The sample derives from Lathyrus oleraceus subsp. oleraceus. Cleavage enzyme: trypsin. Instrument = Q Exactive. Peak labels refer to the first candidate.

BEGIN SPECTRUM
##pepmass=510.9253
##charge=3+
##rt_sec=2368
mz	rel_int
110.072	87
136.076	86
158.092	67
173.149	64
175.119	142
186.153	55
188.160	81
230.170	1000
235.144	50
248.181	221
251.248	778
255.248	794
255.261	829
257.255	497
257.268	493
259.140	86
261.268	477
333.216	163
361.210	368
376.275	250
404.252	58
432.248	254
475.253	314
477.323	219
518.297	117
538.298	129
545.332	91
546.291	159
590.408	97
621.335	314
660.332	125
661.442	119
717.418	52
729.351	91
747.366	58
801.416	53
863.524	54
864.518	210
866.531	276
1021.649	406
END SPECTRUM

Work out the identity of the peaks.
175.119 = y1 +R; 538.298 = y4 +YVT; 361.210 = b1 +[TMT6plex]-M; 475.253 = b2 +N; 546.291 = b3 +A; 660.332 = b4 +N; 747.366 = b5 +S; 158.092 = y1-NH3; 259.140 = y2-NH3; 621.335 = y5-CH4SO; 729.351 = b5-H2O; 333.216 = a1; 518.297 = a3; 136.076 = immonium Y; 230.170 = intact tag

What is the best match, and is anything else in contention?
1) [TMT6plex]-MNANSVM[Oxidation]YVTR	very high

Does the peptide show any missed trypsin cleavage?
Count: 0.